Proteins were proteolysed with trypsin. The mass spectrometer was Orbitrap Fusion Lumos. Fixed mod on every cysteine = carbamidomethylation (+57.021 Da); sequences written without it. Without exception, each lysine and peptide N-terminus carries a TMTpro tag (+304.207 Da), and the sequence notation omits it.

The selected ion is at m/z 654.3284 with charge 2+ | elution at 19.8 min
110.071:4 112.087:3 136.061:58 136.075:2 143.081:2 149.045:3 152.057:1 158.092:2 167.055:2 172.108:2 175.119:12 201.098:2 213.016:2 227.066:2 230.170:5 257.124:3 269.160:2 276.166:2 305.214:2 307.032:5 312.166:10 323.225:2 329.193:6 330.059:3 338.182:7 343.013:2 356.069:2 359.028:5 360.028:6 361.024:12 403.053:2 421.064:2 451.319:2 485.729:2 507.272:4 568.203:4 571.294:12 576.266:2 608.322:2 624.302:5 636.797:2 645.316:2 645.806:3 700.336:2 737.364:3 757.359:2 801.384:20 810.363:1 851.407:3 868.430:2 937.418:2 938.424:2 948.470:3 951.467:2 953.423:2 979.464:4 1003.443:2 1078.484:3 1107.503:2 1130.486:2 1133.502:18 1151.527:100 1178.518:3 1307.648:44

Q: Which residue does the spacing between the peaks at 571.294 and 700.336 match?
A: The spacing comes out at 129.042. That corresponds to glutamate (E), residue mass 129.043.

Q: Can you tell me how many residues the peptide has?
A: 10 residues in total.

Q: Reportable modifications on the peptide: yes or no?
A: None to report.

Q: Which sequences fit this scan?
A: SDTEGGQPGR [very high]

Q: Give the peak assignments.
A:
1307.648: precursor
801.384: y8
571.294: y6
175.119: y1
312.166: y3-NH3
329.193: y3
979.464: b7
507.272: b2
737.364: b4
851.407: b6
112.087: R-NH3 immonium
158.092: y1-NH3
951.467: a7
305.214: tag ion
608.322: b3
700.336: y7

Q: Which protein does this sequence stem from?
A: Apoptotic chromatin condensation inducer in the nucleus (Acin1, Q9JIX8), residues 838 to 847.